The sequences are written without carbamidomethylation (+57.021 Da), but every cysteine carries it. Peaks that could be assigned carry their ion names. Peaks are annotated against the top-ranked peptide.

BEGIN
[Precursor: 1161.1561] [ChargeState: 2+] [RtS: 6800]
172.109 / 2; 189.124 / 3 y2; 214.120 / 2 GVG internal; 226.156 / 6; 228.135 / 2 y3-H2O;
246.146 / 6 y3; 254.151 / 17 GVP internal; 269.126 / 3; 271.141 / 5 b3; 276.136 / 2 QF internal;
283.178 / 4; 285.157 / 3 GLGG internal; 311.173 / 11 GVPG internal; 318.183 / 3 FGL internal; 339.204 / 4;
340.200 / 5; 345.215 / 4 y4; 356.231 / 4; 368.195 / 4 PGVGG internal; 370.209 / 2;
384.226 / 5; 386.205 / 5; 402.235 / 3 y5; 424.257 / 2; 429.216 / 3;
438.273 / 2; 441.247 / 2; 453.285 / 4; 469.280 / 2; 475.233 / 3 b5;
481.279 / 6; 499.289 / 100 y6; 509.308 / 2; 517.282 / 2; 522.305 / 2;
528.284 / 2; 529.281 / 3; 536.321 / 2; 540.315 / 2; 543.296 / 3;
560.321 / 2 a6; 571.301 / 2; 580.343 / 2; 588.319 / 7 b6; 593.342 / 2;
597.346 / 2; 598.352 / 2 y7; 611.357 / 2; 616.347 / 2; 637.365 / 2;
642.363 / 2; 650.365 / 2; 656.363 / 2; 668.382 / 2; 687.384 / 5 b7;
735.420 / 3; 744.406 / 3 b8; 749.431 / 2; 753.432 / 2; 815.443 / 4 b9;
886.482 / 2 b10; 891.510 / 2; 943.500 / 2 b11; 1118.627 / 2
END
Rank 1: AAQFGLVGAAGLGGLGVGGLGVPGVGGL
Estimated confidence: firm, 99%
Modifications: none | Elemental formula: C105H173N29O30 | Calculated mass: 2320.2903 Da | Intensity explained: 65% | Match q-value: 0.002 | Protein: Elastin (ELN, P15502) | Residues: 698-725

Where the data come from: Species sampled: Homo sapiens. Sample conditions: material: decellularized lung tissue. Proteolysis: trypsin. Mass spectrometer: Orbitrap Fusion Lumos. Fragmentation method: HCD.